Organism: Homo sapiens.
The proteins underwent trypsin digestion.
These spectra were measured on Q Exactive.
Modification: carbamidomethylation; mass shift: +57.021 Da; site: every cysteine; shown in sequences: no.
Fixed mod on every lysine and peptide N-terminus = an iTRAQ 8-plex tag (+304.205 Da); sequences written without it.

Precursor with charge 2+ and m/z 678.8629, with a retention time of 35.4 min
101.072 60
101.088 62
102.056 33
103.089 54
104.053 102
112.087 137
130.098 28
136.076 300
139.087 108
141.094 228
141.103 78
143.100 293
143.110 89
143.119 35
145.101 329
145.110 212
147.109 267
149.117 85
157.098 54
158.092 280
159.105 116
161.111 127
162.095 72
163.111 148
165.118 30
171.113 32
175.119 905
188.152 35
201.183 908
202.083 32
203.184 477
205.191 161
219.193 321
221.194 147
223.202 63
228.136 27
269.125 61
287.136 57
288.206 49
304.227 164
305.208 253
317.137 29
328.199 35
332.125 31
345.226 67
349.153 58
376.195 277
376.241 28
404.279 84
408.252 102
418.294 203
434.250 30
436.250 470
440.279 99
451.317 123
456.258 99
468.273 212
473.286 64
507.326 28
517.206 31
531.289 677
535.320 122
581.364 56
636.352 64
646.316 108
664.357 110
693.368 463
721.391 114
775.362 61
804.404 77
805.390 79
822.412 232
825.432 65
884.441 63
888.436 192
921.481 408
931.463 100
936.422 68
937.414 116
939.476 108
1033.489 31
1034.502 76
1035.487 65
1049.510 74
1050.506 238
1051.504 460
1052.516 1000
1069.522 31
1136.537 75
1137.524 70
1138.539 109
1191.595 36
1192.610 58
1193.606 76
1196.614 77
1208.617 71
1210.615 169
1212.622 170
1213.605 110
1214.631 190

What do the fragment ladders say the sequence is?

Precursor m/z 678.8629 at 2+ works out to 1355.711 Da neutral mass.

y ions, from the C-terminus, starting at water plus a proton (19.018):
y1 175.119: +156.101 = R
y2 288.206: +113.087 = L/I
y3 345.226: +57.020 = G
y4 473.286: +128.060 = Q
y5 636.352: +163.066 = Y
y6 693.368: +57.016 = G
y7 822.412: +129.044 = E
y8 921.481: +99.069 = V
Spacing between the final y ion and MH+: 435.24 = M with the terminal +304.21

b fragments, read from the N-terminus, starting with one proton (1.007):
b1 436.250: +435.243 = M with the terminal +304.21
b2 535.320: +99.070 = V
b3 664.357: +129.037 = E
b4 721.391: +57.034 = G
b5 884.441: +163.050 = Y
b7 1069.522: +185.081 = a gap consistent with A + N, or G + Q
From the last b ion up to MH+ less water: 269.19 = a gap consistent with L/I + R

Assigned peptide MVEGYQGLR, theoretical mass 1355.717 Da. The steps do not tell L from I, so the letters chosen there are not shown by the ladders.

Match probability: 99%
Fragment ions: imm. Q = 101.07, imm. E = 102.06, imm. M = 104.05, imm. R-17 = 112.09, imm. Y = 136.08, y1-17 = 158.09, y1 = 175.12, y2 = 288.21, y3-17 = 328.20, y3 = 345.23, internal GYQ = 349.15, a1 = 408.25, b1 = 436.25, y4-17 = 456.26, y4 = 473.29, a2 = 507.33, b2 = 535.32, y5 = 636.35, b3 = 664.36, y6 = 693.37, b4 = 721.39, y7-18 = 804.40, y7-17 = 805.39, y7 = 822.41, b5 = 884.44, y8 = 921.48, b7-18 = 1051.50, b7-17 = 1052.52, b7 = 1069.52